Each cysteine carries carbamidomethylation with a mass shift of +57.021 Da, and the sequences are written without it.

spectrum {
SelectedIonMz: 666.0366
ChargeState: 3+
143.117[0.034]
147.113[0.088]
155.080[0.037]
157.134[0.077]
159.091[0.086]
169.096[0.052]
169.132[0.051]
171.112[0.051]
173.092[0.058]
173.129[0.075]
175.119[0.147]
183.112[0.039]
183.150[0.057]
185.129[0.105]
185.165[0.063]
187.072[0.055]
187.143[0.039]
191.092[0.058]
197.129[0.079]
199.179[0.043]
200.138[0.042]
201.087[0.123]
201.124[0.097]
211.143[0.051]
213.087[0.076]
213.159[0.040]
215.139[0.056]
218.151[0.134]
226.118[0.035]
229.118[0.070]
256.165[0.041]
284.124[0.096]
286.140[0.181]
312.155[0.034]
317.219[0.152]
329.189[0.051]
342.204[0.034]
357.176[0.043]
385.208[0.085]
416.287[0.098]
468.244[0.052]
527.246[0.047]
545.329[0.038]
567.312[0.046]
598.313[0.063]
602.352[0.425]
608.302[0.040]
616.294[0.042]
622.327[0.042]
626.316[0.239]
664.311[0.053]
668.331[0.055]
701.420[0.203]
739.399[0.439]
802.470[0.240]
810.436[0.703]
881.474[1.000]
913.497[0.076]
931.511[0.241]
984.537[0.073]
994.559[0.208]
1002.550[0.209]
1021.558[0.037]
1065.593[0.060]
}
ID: (+26)-KDADAVLAALAETVGEVVAK (0.55)
Matched peaks:
mz,ion
881.474,b9
810.436,b8
739.399,b7
602.352,y6
931.511,y9
802.470,y8
626.316,b6
1002.550,y10
994.559,b10
701.420,y7
286.140,int(DAV)
317.219,y3
218.151,y2
201.087,int(AE)
185.129,int(LA)
416.287,y4
201.124,y2-NH3
147.113,y1
385.208,int(ALAE)
157.134,int(LA-CO)
913.497,y9-H2O
984.537,y10-H2O
229.118,int(EV)
185.165,int(VL-CO)
1065.593,b11
173.092,int(AE-CO)
187.072,int(DA)
171.112,int(AV)
527.246,b5
357.176,int(ADAV)
200.138,y2-H2O
256.165,int(LAA)
213.159,int(VL)
608.302,b6-H2O
545.329,y5
143.117,int(AV-CO)

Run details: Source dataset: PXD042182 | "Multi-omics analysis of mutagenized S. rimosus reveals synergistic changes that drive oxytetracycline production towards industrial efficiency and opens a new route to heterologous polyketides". This one is from Streptomyces rimosus subsp. rimosus. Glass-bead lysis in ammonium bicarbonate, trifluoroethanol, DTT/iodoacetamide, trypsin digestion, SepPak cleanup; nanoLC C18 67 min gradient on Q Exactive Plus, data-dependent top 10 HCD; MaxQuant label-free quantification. Conditions of this sample: material: cells. The enzyme used for digestion was trypsin. Fragment peaks have been charge-reduced to 1+ wherever their charge could be determined.